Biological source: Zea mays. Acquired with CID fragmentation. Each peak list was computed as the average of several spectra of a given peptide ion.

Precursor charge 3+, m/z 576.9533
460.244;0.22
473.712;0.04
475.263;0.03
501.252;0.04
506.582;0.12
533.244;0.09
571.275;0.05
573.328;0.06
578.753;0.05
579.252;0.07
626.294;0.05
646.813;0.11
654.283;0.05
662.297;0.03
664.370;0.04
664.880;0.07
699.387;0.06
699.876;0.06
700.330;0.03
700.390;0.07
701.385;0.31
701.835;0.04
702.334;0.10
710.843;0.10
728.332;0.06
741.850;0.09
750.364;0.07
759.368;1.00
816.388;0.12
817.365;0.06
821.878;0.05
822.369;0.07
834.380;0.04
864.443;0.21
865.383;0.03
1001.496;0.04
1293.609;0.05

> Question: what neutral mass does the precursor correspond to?
From (m/z − 1.00728) × 3 we get 1727.838 Da.

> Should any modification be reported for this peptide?
No, nothing to report.

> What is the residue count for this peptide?
16 residues in total.

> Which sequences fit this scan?
PNPQGSFHYGAIPTSR
Estimated confidence: 99%
Competing matches: n/a

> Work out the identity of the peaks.
460.244 (y(4)); 573.328 (y(5) +I); 701.385 (y(7) +GA); 864.443 (y(8) +Y); 1001.496 (y(9) +H); 501.252 (y(9)(2+)); 646.813 (y(12)(2+) +GSF); 710.843 (y(13)(2+) +Q); 759.368 (y(14)(2+) +P); 506.582 (y(14)(3+)); 816.388 (y(15)(2+) +N); 728.332 (b(7)); 865.383 (b(8) +H); 578.753 (b(11)(2+) +YGA); 701.835 (y(13)-H2O(2+)); 702.334 (y(13)-NH3(2+)); 750.364 (y(14)-H2O(2+)); 626.294 (b(12)-H2O(2+)); 700.330 (a(7)); 571.275 (p-NH3(3+)); 654.283 (PQGSFH internal); 579.252 (b(11)(2+) M+1)